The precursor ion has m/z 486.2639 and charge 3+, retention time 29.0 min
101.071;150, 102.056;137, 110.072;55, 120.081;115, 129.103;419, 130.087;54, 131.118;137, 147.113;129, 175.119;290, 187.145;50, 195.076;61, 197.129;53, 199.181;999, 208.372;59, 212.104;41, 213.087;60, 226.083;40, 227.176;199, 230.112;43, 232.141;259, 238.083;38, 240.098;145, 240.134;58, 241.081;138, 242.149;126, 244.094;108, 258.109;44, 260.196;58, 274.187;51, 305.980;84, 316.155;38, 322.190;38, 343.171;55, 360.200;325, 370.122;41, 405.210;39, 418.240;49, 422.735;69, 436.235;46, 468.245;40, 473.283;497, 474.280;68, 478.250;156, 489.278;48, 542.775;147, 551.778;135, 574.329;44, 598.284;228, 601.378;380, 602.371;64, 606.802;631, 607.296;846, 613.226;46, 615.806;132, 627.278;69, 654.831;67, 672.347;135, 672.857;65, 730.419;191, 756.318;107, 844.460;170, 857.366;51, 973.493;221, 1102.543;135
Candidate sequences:
#1 LLQEENEKLQGR - confident
Modifications: none
Chemical formula: C61H105N19O22
Theoretical neutral mass: 1455.7682 Da
Error: +1.2 ppm
Matched intensity: 71%
Protein: Cingulin-like protein 1 (CGNL1, Q0VF96)
Position in protein: 826-837
Species: Homo sapiens
Residues the ladder does not order: none
Assignments:
101.071;150 <imm Q>, 102.056;137 <imm E>, 110.072;55 <?>, 120.081;115 <?>, 129.103;419 <?>, 130.087;54 <?>, 131.118;137 <?>, 147.113;129 <?>, 175.119;290 <y1>, 187.145;50 <?>, 195.076;61 <?>, 197.129;53 <?>, 199.181;999 <a2>, 208.372;59 <?>, 212.104;41 <?>, 213.087;60 <?>, 226.083;40 <EN-H2O internal>, 227.176;199 <b2>, 230.112;43 <QE-CO internal>, 232.141;259 <y2>, 238.083;38 <?>, 240.098;145 <QE-H2O internal>, 240.134;58 <?>, 241.081;138 <?>, 242.149;126 <LQ internal>, 244.094;108 <EN internal>, 258.109;44 <QE internal>, 260.196;58 <?>, 274.187;51 <?>, 305.980;84 <?>, 316.155;38 <?>, 322.190;38 <?>, 343.171;55 <y3-NH3>, 360.200;325 <y3>, 370.122;41 <?>, 405.210;39 <?>, 418.240;49 <?>, 422.735;69 <y7++>, 436.235;46 <?>, 468.245;40 <?>, 473.283;497 <y4>, 474.280;68 <?>, 478.250;156 <y8-H2O++>, 489.278;48 <?>, 542.775;147 <y9-H2O++>, 551.778;135 <y9++>, 574.329;44 <?>, 598.284;228 <?>, 601.378;380 <y5>, 602.371;64 <?>, 606.802;631 <y10-H2O++>, 607.296;846 <y10-NH3++>, 613.226;46 <?>, 615.806;132 <y10++>, 627.278;69 <?>, 654.831;67 <?>, 672.347;135 <y11++>, 672.857;65 <?>, 730.419;191 <y6>, 756.318;107 <?>, 844.460;170 <y7>, 857.366;51 <?>, 973.493;221 <y8>, 1102.543;135 <y9>

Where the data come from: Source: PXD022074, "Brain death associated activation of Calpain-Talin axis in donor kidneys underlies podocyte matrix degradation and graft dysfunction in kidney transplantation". Species of origin: Homo sapiens. Sample conditions: run type: fraction series; material: kidney cortex biopsy, pooled; fraction: gel slice 06. Proteolysis was carried out with trypsin. What were the spectra measured on? Q Exactive HF.